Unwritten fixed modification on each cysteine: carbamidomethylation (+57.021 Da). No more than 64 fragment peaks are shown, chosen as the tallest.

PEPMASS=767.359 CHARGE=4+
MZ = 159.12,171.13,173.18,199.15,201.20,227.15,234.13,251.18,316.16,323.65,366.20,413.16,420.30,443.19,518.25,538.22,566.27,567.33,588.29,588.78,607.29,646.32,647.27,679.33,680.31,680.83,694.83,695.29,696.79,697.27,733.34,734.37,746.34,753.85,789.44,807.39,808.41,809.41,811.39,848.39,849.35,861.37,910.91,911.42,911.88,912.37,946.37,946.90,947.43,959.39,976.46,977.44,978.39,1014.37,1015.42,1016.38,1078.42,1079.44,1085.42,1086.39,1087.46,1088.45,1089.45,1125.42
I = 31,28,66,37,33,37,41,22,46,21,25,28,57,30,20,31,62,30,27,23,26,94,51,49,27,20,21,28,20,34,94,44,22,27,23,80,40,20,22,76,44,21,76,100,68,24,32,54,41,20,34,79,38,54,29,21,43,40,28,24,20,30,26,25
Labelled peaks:
y2 +SK	234.13
y3 +W	420.30
y5 +PE	646.32
y5++	323.65
y6 +S	733.34
y7 +D	848.39
y8 +E	977.44
y9 +T	1078.42
y10++ +P	588.29
b2 +TV	201.20
b3 +D	316.16
b5 +IH	566.27
b6 +L	679.33
b7 +Q	807.39
b12++	695.29
b16++	911.42
b17++ +A	946.90
y8-H2O	959.39
b7-H2O	789.44
a2	173.18
immonium W	159.12
b5 M+1	567.33
y5 M+1	647.27
b6 M+1	680.31
y6 M+1	734.37
b7 M+1	808.41
y7 M+1	849.35
y8 M+1	978.39
Interpretation: TVDIHLQPESMHFGLDAPTEDSPEWSK, probability 99%
Modifications: none
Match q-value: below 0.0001
Species: Trichodesmium erythraeum
Observed mass: 3065.407 Da
Order not shown by the fragments: T1-V2, I4-H5, P8-H12, F13-D16, P23-E24, S26-K27

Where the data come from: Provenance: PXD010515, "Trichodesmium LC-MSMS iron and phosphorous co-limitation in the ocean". The sample under study is from Trichodesmium erythraeum IMS101. The proteins underwent trypsin digestion. Instrument of acquisition: Orbitrap Fusion. Low-resolution MS/MS; allow 0.5 m/z on fragment masses.